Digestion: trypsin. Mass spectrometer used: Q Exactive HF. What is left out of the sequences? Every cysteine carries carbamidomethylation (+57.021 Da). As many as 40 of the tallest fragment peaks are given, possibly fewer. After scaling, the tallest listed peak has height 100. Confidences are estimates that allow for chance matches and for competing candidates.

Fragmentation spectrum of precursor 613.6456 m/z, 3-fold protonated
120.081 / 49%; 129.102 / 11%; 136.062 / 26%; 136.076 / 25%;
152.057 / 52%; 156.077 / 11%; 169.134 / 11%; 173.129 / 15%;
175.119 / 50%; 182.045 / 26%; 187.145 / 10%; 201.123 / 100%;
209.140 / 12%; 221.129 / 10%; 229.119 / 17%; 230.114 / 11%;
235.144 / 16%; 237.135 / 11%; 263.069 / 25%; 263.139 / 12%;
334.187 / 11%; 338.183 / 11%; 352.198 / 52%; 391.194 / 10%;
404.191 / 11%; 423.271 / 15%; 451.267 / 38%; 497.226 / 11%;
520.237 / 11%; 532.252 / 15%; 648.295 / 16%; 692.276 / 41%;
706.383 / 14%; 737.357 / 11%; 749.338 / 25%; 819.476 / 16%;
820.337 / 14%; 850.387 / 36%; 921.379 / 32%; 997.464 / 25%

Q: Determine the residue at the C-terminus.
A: Arginine (R)

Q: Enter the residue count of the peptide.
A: It has 16 residues.

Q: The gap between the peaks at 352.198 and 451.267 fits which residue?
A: The gap comes to 99.069. The residue that fits is valine (V), residue mass 99.068.

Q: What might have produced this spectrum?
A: ITHVPTGLVTQCQNDR, probability 99%

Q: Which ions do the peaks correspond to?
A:
- y1, 175.12
- y3, 404.19
- y4, 532.25
- y5, 692.28
- y6, 820.34
- y7, 921.38
- b3, 352.20
- b4, 451.27
- b7, 706.38
- b8, 819.48
- b3-H2O, 334.19
- a2, 187.15
- a4, 423.27
- internal THV, 338.18
Likely interfering peptide: DIFTTQESER/2 at m/z 613.29, with b2 229.12, y3 391.19, y4 520.24, y5 648.30, y6 749.34, y7 850.39, y8 997.46